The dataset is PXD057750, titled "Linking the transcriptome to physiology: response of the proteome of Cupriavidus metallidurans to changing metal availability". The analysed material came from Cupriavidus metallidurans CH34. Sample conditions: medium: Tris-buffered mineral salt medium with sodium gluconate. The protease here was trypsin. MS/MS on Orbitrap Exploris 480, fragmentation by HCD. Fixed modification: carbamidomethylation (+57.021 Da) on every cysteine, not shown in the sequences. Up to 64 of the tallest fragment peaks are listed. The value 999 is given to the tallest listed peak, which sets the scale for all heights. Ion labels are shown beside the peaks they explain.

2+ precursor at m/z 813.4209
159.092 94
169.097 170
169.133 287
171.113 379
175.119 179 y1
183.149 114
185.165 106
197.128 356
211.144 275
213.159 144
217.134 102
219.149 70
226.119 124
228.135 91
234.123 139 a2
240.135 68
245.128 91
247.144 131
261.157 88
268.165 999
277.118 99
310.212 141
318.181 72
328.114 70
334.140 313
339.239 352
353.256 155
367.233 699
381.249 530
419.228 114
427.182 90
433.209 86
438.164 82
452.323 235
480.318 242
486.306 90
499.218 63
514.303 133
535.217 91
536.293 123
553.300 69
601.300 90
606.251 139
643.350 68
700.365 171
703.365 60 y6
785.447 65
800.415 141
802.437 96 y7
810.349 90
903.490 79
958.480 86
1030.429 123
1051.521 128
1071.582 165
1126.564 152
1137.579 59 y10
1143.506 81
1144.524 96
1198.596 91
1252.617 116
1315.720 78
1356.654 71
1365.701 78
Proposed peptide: NFLNSTFVNVDSLR
Probability correct: 0.65
Close rivals: anything else (0.35)
Neutral mass: 1624.827 Da